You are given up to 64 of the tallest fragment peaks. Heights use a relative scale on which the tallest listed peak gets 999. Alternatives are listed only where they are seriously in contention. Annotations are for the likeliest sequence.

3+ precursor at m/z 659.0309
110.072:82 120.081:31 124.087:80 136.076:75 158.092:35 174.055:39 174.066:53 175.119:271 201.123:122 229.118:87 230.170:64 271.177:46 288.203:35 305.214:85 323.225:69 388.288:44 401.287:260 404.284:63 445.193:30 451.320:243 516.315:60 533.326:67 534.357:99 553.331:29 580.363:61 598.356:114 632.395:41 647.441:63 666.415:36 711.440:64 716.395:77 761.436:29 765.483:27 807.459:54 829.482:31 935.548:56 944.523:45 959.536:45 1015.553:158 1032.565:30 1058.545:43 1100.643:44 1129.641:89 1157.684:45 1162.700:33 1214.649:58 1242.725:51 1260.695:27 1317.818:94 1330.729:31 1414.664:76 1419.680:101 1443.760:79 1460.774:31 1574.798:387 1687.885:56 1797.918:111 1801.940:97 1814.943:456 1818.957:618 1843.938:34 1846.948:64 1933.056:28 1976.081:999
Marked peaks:
158.09  y1-NH3
175.12  y1
271.18  y2-NH3
288.20  y2
305.21  whole tag
401.29  y3
404.28  b1
516.32  y4
533.33  b2
632.40  b3
716.40  y6
761.44  b4
829.48  y7
1032.57  b6
1058.55  y9
1214.65  y10
1330.73  b9
1574.80  b11
1687.89  b12
Call: [TMTpro]-VEVERDNLAEDILR, probability 0.99
Chemical formula: C78[13C]7H144N22[15N]2O29 | Theoretical neutral mass: 1974.0707 Da | Precursor error: +0.1 ppm | Protein's organism: Python bivittatus | Precursor neutral mass: 1974.071 Da | Residues the ladder does not order: none

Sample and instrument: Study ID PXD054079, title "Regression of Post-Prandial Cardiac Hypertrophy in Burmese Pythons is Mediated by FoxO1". Source species: Python bivittatus. Conditions of this sample: material: heart ventricle tissue; mixed: pooled feeding timepoints (TMT multiplex). Digestion: trypsin. The peptides were measured on Q Exactive HF-X. Fragments with a clear isotope pattern were recalculated as singly charged ions.